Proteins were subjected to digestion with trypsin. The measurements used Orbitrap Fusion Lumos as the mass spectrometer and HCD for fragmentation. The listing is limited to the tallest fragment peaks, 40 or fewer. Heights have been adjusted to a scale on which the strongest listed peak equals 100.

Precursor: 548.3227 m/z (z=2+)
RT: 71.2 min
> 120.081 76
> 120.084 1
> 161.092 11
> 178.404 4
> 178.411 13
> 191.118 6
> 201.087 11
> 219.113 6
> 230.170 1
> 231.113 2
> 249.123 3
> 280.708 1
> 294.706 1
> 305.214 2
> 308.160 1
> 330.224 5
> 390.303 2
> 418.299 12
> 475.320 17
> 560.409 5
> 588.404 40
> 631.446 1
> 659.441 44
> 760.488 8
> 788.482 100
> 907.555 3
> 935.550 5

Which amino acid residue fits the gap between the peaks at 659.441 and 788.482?
For a gap of 129.041, the match is glutamate (E), with residue mass 129.043.

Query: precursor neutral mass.
Evaluating 2 × (m/z − 1.00728) gives 1094.631 Da.

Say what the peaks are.
161.09 (y2+) | 308.16 (y3+) | 418.30 (b1+) | 475.32 (b2+) | 588.40 (b3+) | 659.44 (b4+) | 788.48 (b5+) | 935.55 (b6+) | 390.30 (a1+) | 560.41 (a3+) | 631.45 (a4+) | 760.49 (a5+) | 907.56 (a6+) | 191.12 (internal FA-CO) | 201.09 (internal AE) | 219.11 (internal FA) | 120.08 (F immonium) | 305.21 (cleaved tag)

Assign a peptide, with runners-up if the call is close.
* [TMTpro]-IGIAEFAA 99%

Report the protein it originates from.
Lysophosphatidylcholine acyltransferase 1 (LPCAT1, Q8NF37), residues 367 to 374.